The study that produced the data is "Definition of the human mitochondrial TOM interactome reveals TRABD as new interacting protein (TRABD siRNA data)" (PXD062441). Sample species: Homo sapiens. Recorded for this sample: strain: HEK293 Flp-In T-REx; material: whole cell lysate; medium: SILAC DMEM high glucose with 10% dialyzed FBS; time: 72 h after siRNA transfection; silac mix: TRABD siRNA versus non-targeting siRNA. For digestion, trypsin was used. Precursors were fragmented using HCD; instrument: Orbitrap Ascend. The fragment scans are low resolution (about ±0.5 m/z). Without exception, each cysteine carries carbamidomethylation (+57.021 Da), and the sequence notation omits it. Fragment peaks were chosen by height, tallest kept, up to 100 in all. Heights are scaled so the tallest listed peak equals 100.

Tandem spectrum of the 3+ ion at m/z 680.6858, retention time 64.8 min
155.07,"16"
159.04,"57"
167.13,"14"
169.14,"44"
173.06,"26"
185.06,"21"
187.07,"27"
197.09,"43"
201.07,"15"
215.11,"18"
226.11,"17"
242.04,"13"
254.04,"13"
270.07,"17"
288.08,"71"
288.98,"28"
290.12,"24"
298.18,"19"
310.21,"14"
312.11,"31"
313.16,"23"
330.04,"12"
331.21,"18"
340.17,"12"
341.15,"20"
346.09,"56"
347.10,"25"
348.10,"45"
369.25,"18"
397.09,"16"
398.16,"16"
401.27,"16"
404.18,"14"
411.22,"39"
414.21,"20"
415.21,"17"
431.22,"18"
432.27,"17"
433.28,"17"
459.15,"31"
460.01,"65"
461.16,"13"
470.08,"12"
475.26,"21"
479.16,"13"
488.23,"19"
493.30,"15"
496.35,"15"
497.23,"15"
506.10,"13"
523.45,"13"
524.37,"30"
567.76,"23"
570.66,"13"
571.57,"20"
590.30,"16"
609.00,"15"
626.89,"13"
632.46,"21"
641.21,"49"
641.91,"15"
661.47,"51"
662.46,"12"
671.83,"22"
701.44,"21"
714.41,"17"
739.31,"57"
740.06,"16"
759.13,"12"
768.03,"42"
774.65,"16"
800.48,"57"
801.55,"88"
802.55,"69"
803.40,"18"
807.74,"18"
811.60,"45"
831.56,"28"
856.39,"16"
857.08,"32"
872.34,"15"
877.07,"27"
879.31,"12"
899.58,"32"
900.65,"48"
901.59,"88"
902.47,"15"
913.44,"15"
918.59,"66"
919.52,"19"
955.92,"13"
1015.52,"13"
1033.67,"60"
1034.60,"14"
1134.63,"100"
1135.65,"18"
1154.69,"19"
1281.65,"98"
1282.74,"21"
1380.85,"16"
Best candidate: TGEMSGPVFTDSGIHIILR(+10.01) [0.99]
Mods: a heavy SILAC label on R19
Elemental formula: C83[13C]6H144N20[15N]4O28S
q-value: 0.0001
Protein match: Peptidyl-prolyl cis-trans isomerase NIMA-interacting 1 (PIN1, Q13526)
Location: 143-161
Protein's organism: Homo sapiens
Stretches of unproven order: T1-G2
Assigned peaks:
| m/z | ion |
|---|---|
| 159.04 | b2 |
| 167.13 | y1-H2O |
| 185.06 | y1 |
| 270.07 | b3-H2O |
| 288.08 | b3 |
| 298.18 | y2 |
| 411.22 | y3 |
| 460.01 | y8^2+ |
| 506.10 | b5 |
| 524.37 | y4 |
| 567.76 | y10^2+ |
| 641.21 | y11^2+ |
| 661.47 | y5 |
| 662.46 | y5 isotope |
| 739.31 | y13^2+ |
| 768.03 | y14^2+ |
| 774.65 | y6 |
| 811.60 | y15^2+ |
| 831.56 | y7 |
| 877.07 | y16^2+ |
| 918.59 | y8 |
| 919.52 | y8 isotope |
| 1033.67 | y9 |
| 1034.60 | y9 isotope |
| 1134.63 | y10 |
| 1135.65 | y10 isotope |
| 1281.65 | y11 |
| 1282.74 | y11 isotope |
| 1380.85 | y12 |